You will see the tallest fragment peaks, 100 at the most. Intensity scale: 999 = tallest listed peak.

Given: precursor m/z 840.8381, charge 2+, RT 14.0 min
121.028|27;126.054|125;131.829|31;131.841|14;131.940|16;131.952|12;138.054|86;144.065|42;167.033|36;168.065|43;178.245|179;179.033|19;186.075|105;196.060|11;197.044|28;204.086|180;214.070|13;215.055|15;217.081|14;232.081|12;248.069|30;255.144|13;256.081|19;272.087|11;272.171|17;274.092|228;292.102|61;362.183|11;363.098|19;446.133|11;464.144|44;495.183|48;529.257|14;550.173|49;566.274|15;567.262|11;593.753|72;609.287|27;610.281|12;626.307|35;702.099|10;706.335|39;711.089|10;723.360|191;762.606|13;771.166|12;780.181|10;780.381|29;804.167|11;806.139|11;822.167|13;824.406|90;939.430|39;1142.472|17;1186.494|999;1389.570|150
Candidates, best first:
1. SC[+57.0215]DTPPPC[+57.0215]PR plus O-linked sugar of composition HexNAc1NeuAc1 (+494.175 Da), site not determined: fairly confident, 90%
Labelled peaks:
272.171  y2
529.257  y4
626.307  y5
723.360  y6
362.183  y6++
824.406  y7
939.430  y8
248.069  b2
363.098  b3
464.144  b4
255.144  y2-NH3
706.335  y6-NH3
446.133  b4-H2O
138.054  oxonium HexNAc fragment
144.065  oxonium HexNAc fragment
168.065  oxonium HexNAc-2H2O
186.075  oxonium HexNAc-H2O
204.086  oxonium HexNAc
274.092  oxonium NeuAc-H2O
292.102  oxonium NeuAc
593.753  Y0++
1186.494  Y0
1389.570  Y1
217.081  int DT

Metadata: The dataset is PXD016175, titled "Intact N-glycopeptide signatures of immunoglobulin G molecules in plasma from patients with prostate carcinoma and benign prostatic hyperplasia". Sample details: organism: Homo sapiens; material: blood plasma, purified IgG; clinical group: benign prostatic hyperplasia; extract: HILIC N-glycopeptide enrichment. For digestion, trypsin was used. Precursors were fragmented using HCD; instrument: Orbitrap Fusion Lumos.